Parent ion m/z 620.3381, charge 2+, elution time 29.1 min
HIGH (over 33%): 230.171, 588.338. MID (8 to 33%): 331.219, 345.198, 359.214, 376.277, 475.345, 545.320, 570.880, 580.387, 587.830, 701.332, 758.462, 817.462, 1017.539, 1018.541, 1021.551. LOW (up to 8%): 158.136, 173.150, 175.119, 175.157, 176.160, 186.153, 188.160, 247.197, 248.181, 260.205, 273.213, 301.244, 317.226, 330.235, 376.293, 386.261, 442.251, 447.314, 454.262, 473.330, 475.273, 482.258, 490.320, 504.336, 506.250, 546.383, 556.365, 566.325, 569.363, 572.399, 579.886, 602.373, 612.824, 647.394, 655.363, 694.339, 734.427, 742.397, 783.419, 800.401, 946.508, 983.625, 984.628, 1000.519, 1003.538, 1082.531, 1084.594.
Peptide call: (+229.16)-EM(+15.99)SGDVK(+229.16)
Est. probability: 99%
Monoisotopic mass: 1238.6582 Da; Mass error: +2.8 ppm; Matched intensity: 52%; Bond coverage: 5 of 6; Protein: Annexin A6 (Anxa6, P14824); Protein's organism: Mus musculus
Ion assignments:
  376.277 y1
  475.345 y2
  647.394 y4
  734.427 y5
  359.214 b1
  506.250 b2
  817.462 y6-CH4SO
  442.251 b2-CH4SO
  701.332 b5-CH4SO
  800.401 b6-CH4SO
  331.219 a1
  588.338 p-CH4SO(2+)
  230.171 intact tag

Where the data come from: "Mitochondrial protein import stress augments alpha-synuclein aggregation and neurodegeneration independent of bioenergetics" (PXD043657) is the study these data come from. Sample: Mus musculus. Conditions of this sample: material: spinal cord, Triton X-100 insoluble fraction; extract: 0.5% Triton X-100 insoluble fraction. Protease: trypsin. The measurements were made on Orbitrap Fusion Lumos.